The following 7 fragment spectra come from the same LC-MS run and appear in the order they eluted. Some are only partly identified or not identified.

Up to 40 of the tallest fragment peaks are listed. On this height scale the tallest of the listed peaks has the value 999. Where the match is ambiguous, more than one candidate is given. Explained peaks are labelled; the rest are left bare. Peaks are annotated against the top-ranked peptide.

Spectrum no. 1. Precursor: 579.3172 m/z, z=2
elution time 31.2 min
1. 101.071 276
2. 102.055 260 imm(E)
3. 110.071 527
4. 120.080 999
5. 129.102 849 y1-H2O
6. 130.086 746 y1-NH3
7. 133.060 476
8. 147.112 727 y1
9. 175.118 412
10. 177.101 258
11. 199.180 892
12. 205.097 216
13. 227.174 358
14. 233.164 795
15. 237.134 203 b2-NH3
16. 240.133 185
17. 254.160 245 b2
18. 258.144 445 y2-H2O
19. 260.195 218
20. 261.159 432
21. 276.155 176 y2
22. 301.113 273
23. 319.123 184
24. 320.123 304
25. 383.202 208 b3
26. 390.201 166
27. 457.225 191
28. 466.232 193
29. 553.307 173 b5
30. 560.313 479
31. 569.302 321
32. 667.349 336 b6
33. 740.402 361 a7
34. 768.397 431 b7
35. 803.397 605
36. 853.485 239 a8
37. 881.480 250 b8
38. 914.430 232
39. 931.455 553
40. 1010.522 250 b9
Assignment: RPELGNTLEK selected as M+1 [0.90]
Calculated monoisotopic mass: 1155.6248 Da | Residues the ladder does not order: R1-P2, L4-G5

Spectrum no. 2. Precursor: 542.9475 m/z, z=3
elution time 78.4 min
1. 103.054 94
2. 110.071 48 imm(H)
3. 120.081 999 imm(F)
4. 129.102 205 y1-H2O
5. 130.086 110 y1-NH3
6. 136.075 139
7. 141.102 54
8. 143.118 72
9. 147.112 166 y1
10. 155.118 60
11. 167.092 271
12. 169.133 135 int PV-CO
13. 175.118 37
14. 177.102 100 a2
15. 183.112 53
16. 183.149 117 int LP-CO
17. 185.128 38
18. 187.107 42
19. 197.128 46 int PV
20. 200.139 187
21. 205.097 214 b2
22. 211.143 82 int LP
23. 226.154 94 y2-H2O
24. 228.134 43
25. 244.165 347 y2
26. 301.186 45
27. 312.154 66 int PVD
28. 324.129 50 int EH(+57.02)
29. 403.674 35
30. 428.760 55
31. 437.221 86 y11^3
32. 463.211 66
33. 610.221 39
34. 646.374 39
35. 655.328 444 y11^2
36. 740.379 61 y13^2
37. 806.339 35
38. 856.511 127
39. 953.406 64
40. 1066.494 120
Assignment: FGLPVDEH(+57.02)GNFLPK [0.30]

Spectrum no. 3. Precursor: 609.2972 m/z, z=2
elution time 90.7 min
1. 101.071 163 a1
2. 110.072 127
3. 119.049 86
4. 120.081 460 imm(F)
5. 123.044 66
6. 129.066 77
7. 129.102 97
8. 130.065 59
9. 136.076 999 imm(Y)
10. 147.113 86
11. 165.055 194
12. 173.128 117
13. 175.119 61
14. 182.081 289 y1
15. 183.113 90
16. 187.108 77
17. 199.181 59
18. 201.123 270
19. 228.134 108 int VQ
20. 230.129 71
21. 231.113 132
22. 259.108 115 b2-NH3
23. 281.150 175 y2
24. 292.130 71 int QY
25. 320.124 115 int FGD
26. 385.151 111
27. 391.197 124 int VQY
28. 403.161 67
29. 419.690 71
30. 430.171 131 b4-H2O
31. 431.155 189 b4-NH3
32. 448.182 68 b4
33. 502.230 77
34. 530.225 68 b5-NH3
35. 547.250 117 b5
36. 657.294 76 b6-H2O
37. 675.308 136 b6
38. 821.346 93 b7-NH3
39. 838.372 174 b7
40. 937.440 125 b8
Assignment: QFGDVQYVVY [0.99]
Calculated monoisotopic mass: 1216.5764 Da | Error: +2.8 ppm | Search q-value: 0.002 | Protein: Bm2762, isoform a (bma-ssb-1, A0A0K0J7C2) | Residues the ladder does not order: Q1-D4

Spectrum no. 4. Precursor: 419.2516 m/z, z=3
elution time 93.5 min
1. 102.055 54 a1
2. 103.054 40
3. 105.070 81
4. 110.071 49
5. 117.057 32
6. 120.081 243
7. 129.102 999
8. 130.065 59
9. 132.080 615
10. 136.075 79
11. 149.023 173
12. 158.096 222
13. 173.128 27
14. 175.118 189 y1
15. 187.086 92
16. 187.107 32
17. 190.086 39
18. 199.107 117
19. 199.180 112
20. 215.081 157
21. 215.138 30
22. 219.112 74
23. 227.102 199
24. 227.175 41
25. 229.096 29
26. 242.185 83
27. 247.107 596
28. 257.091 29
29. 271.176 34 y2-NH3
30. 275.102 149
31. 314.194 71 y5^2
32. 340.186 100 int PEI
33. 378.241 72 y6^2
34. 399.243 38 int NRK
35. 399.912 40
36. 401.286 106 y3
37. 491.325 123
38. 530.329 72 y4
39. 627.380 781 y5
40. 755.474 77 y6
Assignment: EVNRKPEIIR selected as M+2 [0.99]
Calculated monoisotopic mass: 1252.7252 Da | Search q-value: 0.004 | Residues the ladder does not order: E1-R4

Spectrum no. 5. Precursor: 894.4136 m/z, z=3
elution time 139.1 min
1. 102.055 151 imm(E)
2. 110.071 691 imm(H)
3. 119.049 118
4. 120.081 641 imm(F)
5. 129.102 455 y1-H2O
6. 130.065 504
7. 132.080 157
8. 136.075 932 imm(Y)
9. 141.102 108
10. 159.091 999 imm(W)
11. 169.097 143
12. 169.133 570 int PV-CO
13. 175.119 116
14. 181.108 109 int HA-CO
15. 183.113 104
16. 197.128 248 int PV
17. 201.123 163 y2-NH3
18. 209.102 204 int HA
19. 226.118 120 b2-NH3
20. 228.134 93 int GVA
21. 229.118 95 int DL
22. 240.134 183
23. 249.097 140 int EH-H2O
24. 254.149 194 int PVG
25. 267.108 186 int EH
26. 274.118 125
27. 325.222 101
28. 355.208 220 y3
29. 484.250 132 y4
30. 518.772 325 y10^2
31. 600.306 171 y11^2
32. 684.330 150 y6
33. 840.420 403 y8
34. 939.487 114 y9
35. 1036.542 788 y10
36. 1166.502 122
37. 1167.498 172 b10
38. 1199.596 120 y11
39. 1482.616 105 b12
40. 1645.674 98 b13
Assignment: KNN(+0.98)FDGFDLDWEYPVGVAEEHAK [0.60]; or KN(+0.98)NFDGFDLDWEYPVGVAEEHAK [0.15]; or KNNFDGFDLDWEYPVGVAEEHAK selected as M+1 [0.05]

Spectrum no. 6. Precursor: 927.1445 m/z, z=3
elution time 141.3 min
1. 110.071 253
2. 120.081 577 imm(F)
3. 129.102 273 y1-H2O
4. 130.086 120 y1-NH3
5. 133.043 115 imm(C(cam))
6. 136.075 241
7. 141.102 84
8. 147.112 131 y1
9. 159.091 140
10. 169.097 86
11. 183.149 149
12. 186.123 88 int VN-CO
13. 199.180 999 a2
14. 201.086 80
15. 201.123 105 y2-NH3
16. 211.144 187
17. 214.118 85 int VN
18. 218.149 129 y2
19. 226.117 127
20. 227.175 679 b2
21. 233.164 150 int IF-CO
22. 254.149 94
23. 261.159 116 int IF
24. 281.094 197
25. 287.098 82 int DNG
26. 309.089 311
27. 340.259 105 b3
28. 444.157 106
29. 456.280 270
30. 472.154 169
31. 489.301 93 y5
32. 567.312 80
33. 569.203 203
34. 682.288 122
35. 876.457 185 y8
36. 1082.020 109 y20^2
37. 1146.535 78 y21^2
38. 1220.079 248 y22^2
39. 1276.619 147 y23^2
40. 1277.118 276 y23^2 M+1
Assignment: LIIFEDNGIGMDKEDLVNC(+57.02)LGTIAK selected as M+1 [0.90]
Calculated monoisotopic mass: 2777.3980 Da | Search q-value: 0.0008 | Residues the ladder does not order: D6-V17, N18-L20, G21-I23

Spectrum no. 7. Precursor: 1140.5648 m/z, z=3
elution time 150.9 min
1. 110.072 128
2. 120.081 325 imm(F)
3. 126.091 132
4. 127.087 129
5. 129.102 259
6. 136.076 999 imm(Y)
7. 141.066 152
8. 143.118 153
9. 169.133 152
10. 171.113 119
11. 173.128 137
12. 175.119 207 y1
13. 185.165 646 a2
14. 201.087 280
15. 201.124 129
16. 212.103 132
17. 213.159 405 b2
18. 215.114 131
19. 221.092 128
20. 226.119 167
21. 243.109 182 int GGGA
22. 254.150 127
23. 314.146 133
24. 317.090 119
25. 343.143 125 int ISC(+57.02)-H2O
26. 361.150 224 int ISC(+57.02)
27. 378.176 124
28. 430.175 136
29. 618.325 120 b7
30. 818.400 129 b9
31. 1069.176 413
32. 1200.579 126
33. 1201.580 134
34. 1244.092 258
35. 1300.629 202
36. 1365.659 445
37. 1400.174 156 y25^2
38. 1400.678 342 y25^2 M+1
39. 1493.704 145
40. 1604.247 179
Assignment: IVYGGGAAEISC(+57.02)SLAVAEEADKIEGIEQYAFR selected as M+3 [0.35]; or IVYGGGAAEISC(+57.02)SLAVAEEADKIEGIEQ(+0.98)YAFR selected as M+2 [0.25]
The 1 Da shift has two readings: isotope or deamidation.

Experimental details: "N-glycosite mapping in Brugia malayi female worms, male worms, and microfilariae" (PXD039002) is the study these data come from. Species: Brugia malayi. The study maps N-linked glycosylation sites across the proteome of the filarial parasite Brugia malayi at three host stages: adult female worms, adult male worms and microfilariae. Tryptic peptides were deglycosylated with PNGase F in 18O water, either without enrichment (total) or after Fbs1-GYR enrichment of N-glycopeptides. Each stage sample was a pooled lysate analysed in technical triplicate. Sample conditions: material: microfilariae; time: microfilariae; treatment: PNGase F deglycosylation in 18O water; extract: total tryptic peptides (no enrichment). Protein cleavage by trypsin. MS/MS on Q Exactive, fragmentation by HCD.